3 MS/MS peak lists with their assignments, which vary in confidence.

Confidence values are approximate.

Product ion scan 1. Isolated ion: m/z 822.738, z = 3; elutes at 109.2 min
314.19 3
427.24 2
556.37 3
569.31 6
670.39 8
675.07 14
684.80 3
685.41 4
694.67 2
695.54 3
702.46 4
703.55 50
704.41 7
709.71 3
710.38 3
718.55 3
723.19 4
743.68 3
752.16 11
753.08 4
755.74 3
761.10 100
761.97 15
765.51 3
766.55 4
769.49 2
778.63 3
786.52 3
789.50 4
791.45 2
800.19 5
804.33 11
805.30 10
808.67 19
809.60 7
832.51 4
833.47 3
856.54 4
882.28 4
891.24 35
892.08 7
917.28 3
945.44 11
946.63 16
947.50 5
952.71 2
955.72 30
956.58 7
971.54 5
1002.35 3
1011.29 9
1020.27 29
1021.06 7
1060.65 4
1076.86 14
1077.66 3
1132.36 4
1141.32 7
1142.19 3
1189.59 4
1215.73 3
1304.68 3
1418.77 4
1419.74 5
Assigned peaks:
ion	m/z
y6	702.46
y12++	675.07
y13++ +G	703.55
b11	1215.73
b18++	1011.29
y5-H2O	556.37
y6-NH3	685.41
Assignment: VSE[Methyl]LEDFINGPNNAHIQQVGDR (doubtful) / VSELE[Methyl]DFINGPNNAHIQQVGDR (doubtful) / VSELED[Methyl]FINGPNNAHIQQVGDR (doubtful)
Localization is not certain.

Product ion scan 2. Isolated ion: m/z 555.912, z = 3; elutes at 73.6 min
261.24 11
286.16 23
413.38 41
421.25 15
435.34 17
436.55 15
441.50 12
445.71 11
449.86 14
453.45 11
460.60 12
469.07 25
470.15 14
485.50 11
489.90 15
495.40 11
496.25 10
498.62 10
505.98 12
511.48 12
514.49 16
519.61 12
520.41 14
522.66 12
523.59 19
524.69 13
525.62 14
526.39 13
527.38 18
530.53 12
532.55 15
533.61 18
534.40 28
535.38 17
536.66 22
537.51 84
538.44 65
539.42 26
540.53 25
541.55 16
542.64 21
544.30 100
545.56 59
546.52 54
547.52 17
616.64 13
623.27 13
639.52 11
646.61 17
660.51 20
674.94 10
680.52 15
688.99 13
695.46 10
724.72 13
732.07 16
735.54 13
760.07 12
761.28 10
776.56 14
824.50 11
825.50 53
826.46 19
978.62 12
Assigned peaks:
ion	m/z
y2 +NK	261.24
y3 +C[Carbamidomethyl]	421.25
y4 +I	534.40
y7++ +ENQ	453.45
y11++	639.52
y12++ +V	688.99
b8++	445.71
b11++ +NQI	623.27
Assignment: DC[Propionamide]VGDVTENQIC[Carbamidomethyl]NK (tentative)

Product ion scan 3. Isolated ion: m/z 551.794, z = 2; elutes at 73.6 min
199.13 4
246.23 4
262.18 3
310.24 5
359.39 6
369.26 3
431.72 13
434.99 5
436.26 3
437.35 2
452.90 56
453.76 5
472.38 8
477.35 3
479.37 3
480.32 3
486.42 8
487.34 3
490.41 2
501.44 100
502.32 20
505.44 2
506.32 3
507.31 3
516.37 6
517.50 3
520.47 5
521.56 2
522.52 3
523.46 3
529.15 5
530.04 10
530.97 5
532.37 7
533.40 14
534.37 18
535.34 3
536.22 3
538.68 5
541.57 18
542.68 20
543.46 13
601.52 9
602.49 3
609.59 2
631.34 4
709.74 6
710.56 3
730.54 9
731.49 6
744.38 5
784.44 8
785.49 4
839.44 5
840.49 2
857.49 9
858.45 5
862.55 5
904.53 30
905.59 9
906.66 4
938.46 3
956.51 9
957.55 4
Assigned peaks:
ion	m/z
y2 +VK	246.23
y3 +L	359.39
y4 +I	472.38
y5 +E	601.52
y7 +C[Carbamidomethyl]E[Methyl]	904.53
y7++	452.90
y8++ +P	501.44
b2 +TP	199.13
b4 +C[Carbamidomethyl]E[Methyl]	502.32
b5 +E	631.34
b6 +I	744.38
b7 +L	857.49
b8 +V	956.51
b7-H2O	839.44
b8-H2O	938.46
prec-H2O++	542.68
y5 M+1	602.49
b7-H2O M+1	840.49
b7 M+1	858.45
y7 M+1	905.59
b8 M+1	957.55
Assignment: TPC[Carbamidomethyl]E[Methyl]EILVK (fairly confident)

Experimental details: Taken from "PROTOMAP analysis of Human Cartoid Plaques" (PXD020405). The specimen is from Homo sapiens. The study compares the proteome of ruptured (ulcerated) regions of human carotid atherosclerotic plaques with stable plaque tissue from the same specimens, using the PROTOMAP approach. 100 µg protein extract separated on 10% SDS-PAGE; each lane cut into 22 bands, in-gel trypsin digestion; label-free LC-MS/MS on LTQ or LTQ Orbitrap Velos. Recorded for this sample: material: carotid atherosclerotic plaque tissue; clinical group: carotid atherosclerosis; method: SDS-PAGE in-gel tryptic digest, label-free LC-MS/MS; fraction: gel band 3. Peptides were produced with trypsin as the protease. Peptides were fragmented with CID. Fragment m/z values are accurate only to about 0.5.